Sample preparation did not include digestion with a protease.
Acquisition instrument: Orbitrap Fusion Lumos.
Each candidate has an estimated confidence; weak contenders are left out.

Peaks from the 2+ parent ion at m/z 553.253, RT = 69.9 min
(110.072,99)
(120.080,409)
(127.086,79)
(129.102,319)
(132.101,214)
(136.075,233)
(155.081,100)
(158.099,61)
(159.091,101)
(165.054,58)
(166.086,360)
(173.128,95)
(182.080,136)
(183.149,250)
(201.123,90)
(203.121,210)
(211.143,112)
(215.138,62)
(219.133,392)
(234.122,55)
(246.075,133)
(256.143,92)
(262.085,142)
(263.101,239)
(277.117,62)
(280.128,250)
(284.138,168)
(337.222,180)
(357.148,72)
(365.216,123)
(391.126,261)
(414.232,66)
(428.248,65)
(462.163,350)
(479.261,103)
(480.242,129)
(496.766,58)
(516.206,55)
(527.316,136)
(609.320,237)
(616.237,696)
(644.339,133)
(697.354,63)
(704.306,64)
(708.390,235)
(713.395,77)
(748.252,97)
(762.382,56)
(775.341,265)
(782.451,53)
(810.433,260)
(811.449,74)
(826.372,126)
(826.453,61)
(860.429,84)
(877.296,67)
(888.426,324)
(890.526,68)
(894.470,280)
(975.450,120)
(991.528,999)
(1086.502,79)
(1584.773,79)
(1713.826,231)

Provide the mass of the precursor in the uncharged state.
1104.491 Da, found by subtracting 1.00728 from the m/z and multiplying the difference by 2.

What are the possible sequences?
M[Oxidation]NEAPGPINF 99%

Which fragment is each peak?
120.080,imm F
166.086,y1
262.085,b2
263.101,y2-NH3
280.128,y2
365.216,int PGPI
391.126,b3
462.163,b4
479.261,int PGPIN
616.237,b6
644.339,y6
826.372,b8